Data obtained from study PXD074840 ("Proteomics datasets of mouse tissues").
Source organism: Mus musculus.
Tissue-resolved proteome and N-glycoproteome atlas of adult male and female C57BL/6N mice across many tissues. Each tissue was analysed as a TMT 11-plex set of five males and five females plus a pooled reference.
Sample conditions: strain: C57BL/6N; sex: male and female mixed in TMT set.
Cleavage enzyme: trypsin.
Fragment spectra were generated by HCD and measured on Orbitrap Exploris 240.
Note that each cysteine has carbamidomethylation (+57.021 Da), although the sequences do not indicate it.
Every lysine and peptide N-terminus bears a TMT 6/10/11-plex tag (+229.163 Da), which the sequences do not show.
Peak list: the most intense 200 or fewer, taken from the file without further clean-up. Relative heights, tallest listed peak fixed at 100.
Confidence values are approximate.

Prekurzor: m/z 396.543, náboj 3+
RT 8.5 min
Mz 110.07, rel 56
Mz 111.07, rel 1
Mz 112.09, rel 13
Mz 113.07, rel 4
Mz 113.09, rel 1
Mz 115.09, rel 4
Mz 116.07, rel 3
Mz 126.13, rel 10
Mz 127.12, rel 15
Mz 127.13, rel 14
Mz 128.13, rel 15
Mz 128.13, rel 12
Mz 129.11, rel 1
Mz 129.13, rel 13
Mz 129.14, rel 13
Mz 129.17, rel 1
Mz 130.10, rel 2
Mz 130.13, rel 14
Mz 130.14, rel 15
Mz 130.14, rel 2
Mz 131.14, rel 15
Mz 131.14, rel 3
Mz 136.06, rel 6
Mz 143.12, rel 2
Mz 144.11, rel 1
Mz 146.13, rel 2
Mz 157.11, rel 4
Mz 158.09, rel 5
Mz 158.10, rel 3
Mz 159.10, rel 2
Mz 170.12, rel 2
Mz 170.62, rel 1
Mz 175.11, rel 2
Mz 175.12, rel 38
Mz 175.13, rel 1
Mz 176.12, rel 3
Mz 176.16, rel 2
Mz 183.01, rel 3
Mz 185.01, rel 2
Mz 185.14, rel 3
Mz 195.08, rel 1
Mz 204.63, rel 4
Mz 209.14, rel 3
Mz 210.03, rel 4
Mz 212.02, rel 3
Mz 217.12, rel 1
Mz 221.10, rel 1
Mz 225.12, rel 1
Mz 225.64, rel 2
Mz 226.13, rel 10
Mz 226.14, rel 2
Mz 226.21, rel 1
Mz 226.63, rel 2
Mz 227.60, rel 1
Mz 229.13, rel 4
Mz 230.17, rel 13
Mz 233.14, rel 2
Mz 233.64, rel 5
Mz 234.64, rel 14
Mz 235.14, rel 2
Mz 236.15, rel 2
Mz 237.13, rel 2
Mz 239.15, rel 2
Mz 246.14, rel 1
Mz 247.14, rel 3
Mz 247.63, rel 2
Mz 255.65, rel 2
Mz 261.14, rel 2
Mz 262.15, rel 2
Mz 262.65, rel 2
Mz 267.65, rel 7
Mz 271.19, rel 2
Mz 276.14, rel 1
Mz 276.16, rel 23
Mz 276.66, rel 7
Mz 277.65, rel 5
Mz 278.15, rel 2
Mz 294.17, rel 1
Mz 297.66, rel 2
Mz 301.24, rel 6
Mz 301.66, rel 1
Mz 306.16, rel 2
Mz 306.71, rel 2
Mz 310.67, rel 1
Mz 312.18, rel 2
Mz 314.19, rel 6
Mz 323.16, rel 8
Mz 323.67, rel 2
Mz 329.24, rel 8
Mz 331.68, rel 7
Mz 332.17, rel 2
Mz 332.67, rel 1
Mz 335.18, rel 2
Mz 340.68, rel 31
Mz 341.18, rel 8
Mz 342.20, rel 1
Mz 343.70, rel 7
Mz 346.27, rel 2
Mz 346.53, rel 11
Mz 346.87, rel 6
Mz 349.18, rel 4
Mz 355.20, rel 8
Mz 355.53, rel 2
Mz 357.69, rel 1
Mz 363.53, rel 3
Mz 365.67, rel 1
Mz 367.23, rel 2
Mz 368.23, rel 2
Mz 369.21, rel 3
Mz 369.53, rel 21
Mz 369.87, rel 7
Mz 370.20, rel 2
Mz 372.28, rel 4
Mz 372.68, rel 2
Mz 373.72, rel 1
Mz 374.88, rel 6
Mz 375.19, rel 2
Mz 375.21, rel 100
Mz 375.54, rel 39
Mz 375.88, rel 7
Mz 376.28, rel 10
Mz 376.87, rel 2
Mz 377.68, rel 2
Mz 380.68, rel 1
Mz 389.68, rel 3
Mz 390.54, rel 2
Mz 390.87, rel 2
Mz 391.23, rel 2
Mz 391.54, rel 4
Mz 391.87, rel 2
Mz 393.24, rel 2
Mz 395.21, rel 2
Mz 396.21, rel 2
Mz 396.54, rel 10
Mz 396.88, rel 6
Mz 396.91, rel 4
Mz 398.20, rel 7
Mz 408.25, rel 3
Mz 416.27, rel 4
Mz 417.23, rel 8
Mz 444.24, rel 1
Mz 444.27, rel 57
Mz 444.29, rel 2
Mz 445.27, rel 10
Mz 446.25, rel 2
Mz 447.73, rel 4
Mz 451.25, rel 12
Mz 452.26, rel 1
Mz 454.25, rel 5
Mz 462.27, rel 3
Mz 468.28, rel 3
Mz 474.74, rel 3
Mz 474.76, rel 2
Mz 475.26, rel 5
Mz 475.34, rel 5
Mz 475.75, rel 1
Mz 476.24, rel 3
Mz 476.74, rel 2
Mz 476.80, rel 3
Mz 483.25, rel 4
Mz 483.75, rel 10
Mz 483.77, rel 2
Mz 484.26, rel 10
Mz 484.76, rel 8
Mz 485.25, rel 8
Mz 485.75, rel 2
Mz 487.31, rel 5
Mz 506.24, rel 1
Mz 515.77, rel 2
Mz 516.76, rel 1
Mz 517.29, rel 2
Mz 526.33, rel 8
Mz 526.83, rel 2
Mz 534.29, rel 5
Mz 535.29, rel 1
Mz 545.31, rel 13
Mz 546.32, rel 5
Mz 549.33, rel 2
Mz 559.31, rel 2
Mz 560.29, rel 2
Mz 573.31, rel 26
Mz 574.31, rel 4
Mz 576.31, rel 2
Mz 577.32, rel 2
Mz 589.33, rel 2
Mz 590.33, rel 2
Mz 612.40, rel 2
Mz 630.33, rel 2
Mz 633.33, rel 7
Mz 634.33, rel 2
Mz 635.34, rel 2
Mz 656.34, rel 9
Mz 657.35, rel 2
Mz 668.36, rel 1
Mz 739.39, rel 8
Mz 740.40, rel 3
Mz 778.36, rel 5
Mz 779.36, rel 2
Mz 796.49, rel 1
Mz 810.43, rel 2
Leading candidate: VDEM[Oxidation]HRR (leaning)
Ions assigned:
  375.21 precursor-64^3+
  444.27 b2
  110.07 immonium H
  375.54 precursor-64^3+ iso1
  175.12 y1
  340.68 y5-64^2+
  573.31 b3
  131.14 tag reporter
  128.13 tag reporter
  127.12 tag reporter
  130.14 tag reporter
  127.13 tag reporter
  234.64 y3^2+
  130.13 tag reporter
  112.09 immonium R-17
  230.17 cleaved tag
  129.13 tag reporter
  545.31 a3
  129.14 tag reporter
  128.13 tag reporter
  451.25 y3-17
  396.54 precursor^3+
  226.13 y3-17^2+
  126.13 tag reporter
  445.27 b2 iso1
  656.34 b4-64
  329.24 b1
  341.18 y5-64^2+ iso1
  375.88 precursor-64^3+ iso2
  314.19 y2-17
  396.88 precursor^3+ iso1
  301.24 a1
  158.09 y1-17
  546.32 a3 iso1
  157.11 y1-18
  574.31 b3 iso1
  416.27 a2
  131.14 tag reporter
  468.28 y3
  176.12 y1 iso1
  390.54 precursor-18^3+
  657.35 b4-64 iso1
  226.63 y3-17^2+ iso1
  372.68 y5^2+
  130.14 tag reporter
  390.87 precursor-17^3+
  235.14 y3^2+ iso1
  129.11 immonium R
  452.26 y3-17 iso1
  111.07 immonium H iso1
  113.09 immonium R-17 iso1